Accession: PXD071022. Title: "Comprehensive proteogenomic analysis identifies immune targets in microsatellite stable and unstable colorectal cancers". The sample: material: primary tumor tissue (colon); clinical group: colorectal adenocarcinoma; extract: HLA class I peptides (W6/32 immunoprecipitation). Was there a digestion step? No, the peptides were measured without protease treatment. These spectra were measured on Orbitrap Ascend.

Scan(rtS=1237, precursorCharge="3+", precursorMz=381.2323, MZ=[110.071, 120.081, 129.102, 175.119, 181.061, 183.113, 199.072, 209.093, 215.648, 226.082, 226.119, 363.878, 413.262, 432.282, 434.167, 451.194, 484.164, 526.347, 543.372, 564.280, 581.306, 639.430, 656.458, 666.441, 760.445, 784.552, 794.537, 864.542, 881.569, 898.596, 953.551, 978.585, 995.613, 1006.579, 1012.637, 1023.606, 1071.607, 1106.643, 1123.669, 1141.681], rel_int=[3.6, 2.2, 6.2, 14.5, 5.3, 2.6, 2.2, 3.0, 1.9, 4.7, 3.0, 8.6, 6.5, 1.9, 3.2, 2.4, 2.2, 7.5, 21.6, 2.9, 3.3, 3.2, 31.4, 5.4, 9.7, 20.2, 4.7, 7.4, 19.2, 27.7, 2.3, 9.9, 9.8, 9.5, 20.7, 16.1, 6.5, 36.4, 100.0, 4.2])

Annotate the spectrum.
{"175.119": "y(1)", "215.648": "y(3)^2+", "543.372": "y(4)", "656.458": "y(5)", "784.552": "y(6)", "898.596": "y(7)", "1012.637": "y(8)", "413.262": "y(3)-NH3", "526.347": "y(4)-NH3", "639.430": "y(5)-NH3", "881.569": "y(7)-NH3", "995.613": "y(8)-NH3", "226.082": "b(2)-H2O", "581.306": "b(5)-H2O", "1141.681": "prec"}

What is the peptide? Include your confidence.
1. ENNKLIVRR (prob. 99%)

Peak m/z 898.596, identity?
What appears at m/z 898.596 is y(7), namely the last 7 residues (NKLIVRR), charge 1+.

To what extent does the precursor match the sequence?
That is an error of +2.0 ppm, since the calculated m/z is 381.2315.

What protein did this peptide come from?
Coagulation factor XIII A chain (F13A1, P00488), residues 71 to 79.

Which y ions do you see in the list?
y1, y3, y4, y5, y6, y7 and y8.